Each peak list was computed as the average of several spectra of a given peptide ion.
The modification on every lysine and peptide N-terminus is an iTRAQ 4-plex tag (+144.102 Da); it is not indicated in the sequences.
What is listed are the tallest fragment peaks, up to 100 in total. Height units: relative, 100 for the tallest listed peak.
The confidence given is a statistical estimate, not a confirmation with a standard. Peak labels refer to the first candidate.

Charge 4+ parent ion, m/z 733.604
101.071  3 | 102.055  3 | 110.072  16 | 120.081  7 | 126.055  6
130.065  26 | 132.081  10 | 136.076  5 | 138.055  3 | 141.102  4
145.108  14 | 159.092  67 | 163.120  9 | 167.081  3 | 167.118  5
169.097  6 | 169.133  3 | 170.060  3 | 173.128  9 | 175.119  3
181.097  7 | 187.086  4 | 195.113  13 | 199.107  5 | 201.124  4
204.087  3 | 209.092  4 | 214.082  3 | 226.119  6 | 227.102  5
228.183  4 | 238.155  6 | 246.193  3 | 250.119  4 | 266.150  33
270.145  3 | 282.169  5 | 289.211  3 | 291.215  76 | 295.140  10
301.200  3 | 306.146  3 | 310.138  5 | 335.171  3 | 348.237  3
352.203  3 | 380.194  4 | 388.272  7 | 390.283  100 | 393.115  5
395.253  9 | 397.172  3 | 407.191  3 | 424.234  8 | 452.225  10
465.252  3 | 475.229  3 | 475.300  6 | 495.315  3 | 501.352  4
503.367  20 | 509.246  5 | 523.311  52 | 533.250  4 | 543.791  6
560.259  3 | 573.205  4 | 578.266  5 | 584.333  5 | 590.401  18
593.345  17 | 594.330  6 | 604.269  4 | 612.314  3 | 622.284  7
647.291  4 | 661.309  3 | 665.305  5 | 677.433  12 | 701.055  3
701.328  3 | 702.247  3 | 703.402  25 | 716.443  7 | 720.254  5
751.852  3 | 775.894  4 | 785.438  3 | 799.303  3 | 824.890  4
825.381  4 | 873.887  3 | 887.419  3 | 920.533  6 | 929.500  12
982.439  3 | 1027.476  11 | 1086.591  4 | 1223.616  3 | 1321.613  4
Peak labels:
- y2+, 390.283
- y1+, 291.215
- Imm-W, 159.092
- b3+, 523.311
- internal PPA, 266.150
- b5-H3PO4+, 703.402
- y3+, 503.367
- y4+, 590.401
- y10++, 593.345
- Imm-H, 110.072
- intact tag, 145.108
- internal PP, 195.113
- y5+, 677.433
- b7-H3PO4+, 929.500
- b7+, 1027.476
- internal PPAW, 452.225
- internal SI-CO, 173.128
- b2+, 395.253
- internal PT-H2O, 181.097
- y6-H2O+, 716.443
- internal QP, 226.119
- internal PA, 169.097
- y7+, 920.533
- y10-H2O++, 584.333
- internal PT, 199.107
- b1+, 282.169
- internal PQS[+79.9663]PTE, 720.254
- internal PPAWG, 509.246
- internal PE, 227.102
- internal PQS[+79.9663], 393.115
- internal PP-CO, 167.118
- b10-H3PO4+, 1321.613
- internal PE-H2O, 209.092
- internal PA-CO, 141.102
- internal SI, 201.124
- Imm-E, 102.055
- b5-H3PO4++, 352.203
- a3+, 495.315
- b7-H3PO4++, 465.252
- Imm-Q, 101.071
- b10-H3PO4++, 661.309
Candidate: HLQPT[+79.9663]PEPQS[+79.9663]PTEPPAWGSSIVK 0.98
Intensity explained: 70%
Source protein: DENN domain-containing protein 4C (Dennd4c, A6H8H2)
Position in protein: 962-984

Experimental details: The biological material was derived from Mus musculus. The technique used to fragment the peptides was HCD.